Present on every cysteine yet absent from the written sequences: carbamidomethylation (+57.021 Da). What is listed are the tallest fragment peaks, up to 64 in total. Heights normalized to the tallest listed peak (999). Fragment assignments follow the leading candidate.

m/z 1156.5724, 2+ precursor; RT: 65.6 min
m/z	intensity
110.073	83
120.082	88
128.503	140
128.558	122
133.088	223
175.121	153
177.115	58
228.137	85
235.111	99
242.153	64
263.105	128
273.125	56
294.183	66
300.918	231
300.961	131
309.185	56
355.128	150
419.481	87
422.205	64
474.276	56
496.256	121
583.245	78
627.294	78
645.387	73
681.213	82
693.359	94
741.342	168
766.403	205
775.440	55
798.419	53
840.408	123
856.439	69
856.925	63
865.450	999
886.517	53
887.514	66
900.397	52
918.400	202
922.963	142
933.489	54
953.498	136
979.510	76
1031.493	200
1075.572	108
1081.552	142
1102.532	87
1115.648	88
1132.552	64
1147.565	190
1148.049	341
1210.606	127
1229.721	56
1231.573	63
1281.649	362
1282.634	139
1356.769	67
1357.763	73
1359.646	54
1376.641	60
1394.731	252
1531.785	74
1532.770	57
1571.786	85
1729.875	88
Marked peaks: {"y_1": 175.121, "y_4": 496.256, "y_5": 627.294, "y_6": 741.342, "y_7": 840.408, "y_8": 953.498, "y_9": 1081.552, "y_10": 1210.606, "y_11": 1281.649, "y_12": 1394.731, "y_13": 1531.785, "y_13^2": 766.403, "y_15": 1729.875, "y_15^2": 865.450, "y_16^2": 922.963, "y_17^2": 979.510, "b_4": 355.128, "b_6": 583.245, "b_9": 918.400, "b_10": 1031.493, "b_11": 1102.532, "b_12": 1231.573, "b_13": 1359.646, "b_15": 1571.786, "y_3-NH3": 422.205, "y_15-H2O^2": 856.439, "y_15-NH3^2": 856.925, "b_9-H2O": 900.397, "precursor-H2O^2": 1147.565, "precursor-NH3^2": 1148.049, "int. QL": 242.153, "immonium H": 110.073}
Peptide call: (pyro)-QGGELDPTHLAEQLVNMGYTR, firm
PTMs: cyclisation to pyroglutamate on the N-terminus
Bond coverage: 14 of 20
From protein: Transcription-repair-coupling factor (mfd, A0AAW8R9C1)
Position in protein: 143-163
Species: Carnobacterium divergens
Neutral mass: 2311.130 Da

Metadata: The sample: material: bacterial cells; medium: meat simulation medium; time: exponential growth phase. The digesting enzyme was trypsin. Recorded with HCD fragmentation (instrument: Q Exactive HF-X).